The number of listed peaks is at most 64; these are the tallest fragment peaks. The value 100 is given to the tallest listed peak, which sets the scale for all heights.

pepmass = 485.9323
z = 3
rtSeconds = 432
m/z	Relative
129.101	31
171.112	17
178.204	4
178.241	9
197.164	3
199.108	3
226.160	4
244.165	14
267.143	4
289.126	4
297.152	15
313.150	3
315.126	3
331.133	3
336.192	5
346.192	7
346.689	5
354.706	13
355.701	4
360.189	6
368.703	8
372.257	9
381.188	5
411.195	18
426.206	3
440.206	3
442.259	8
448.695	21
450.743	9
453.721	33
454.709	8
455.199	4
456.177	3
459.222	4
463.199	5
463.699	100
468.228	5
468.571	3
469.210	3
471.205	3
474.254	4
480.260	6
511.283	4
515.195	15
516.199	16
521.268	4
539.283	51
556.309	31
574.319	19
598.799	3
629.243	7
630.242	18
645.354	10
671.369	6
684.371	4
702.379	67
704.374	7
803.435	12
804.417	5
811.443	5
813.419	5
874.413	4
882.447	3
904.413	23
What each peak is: {"y1-H2O": 129.10, "y2": 244.17, "internal-NPT": 313.15, "b7-H2O(2+)": 368.70, "y3": 372.26, "b4": 442.26, "y9(2+)": 450.74, "precursor-NH3(3+)": 480.26, "b5-NH3": 539.28, "b5": 556.31, "y5": 574.32, "y12-H2O(2+)": 598.80, "y6": 645.35, "y7-H2O": 684.37, "y7": 702.38, "y8": 803.44, "b8": 811.44}
Proposed peptide: KIEANPTGASDKPK
How sure: very high, 99%
Modifications: none
Formula: C62H106N18O22
Cleavages seen: 8 of 13
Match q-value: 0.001
Order taken from the database: K1-A4, S10-D11, P13-K14

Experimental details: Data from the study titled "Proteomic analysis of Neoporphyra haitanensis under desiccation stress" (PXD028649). organism=Pyropia haitanensis. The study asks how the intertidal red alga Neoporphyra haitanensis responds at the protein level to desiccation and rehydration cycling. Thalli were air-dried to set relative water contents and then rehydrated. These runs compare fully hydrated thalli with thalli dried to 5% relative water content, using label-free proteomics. Sample details: material: thalli; treatment: desiccation to 5% relative water content. The peptides result from digestion with trypsin. Spectra from Orbitrap Fusion Lumos, fragmentation method HCD.